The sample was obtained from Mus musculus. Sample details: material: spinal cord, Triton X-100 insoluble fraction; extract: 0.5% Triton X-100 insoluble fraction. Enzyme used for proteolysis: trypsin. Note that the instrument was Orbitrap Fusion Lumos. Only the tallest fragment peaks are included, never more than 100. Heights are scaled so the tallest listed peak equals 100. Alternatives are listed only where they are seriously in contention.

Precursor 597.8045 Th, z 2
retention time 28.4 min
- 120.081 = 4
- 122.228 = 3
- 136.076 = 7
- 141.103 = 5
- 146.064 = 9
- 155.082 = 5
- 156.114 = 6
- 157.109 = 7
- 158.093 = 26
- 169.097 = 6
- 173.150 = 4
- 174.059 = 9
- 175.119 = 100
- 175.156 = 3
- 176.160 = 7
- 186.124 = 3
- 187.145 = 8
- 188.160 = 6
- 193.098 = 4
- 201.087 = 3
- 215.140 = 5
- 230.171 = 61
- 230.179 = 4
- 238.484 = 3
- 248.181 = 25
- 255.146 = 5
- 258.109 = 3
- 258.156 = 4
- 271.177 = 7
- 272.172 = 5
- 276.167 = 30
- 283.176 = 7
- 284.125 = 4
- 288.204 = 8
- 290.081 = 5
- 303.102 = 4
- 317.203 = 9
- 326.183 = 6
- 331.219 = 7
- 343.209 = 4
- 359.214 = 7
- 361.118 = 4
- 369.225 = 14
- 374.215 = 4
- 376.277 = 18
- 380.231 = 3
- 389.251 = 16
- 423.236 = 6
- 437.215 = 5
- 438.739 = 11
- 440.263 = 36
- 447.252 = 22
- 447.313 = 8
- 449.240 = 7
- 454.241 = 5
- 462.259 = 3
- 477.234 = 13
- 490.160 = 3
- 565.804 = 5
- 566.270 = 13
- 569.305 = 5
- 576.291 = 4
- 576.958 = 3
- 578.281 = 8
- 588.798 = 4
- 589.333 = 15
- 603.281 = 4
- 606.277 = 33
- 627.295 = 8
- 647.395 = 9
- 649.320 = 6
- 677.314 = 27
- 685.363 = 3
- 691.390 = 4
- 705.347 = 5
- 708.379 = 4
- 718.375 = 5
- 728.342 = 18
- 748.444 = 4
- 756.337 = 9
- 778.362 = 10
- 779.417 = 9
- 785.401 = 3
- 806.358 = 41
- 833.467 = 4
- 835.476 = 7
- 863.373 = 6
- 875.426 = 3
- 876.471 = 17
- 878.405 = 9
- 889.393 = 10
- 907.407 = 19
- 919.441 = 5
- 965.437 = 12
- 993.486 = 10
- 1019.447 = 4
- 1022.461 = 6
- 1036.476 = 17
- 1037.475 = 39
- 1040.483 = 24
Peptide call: (+229.16)-SC(+57.02)EAETLR
Confidence: near certain
Runners-up: none
Monoisotopic mass: 1193.5913 Da
Mass error: +2.6 ppm
Share of listed intensity explained: 42%
Backbone bonds with an ion: 7 of 7
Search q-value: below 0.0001
From protein: E3 ubiquitin-protein ligase MYCBP2 (Mycbp2, Q7TPH6)
Residues the ladder does not order: none
Assignments: [(157.109, "y1-H2O"), (158.093, "y1-NH3"), (175.119, "y1"), (230.171, "whole tag"), (271.177, "y2-NH3"), (288.204, "y2"), (317.203, "b1"), (361.118, "int(C(+57.02)EA)"), (389.251, "y3"), (449.240, "a2"), (477.234, "b2"), (490.160, "int(C(+57.02)EAE)"), (578.281, "a3"), (588.798, "precursor-H2O++"), (589.333, "y5"), (606.277, "b3"), (649.320, "a4"), (677.314, "b4"), (718.375, "y6"), (778.362, "a5"), (806.358, "b5"), (878.405, "y7"), (889.393, "b6-H2O"), (907.407, "b6")]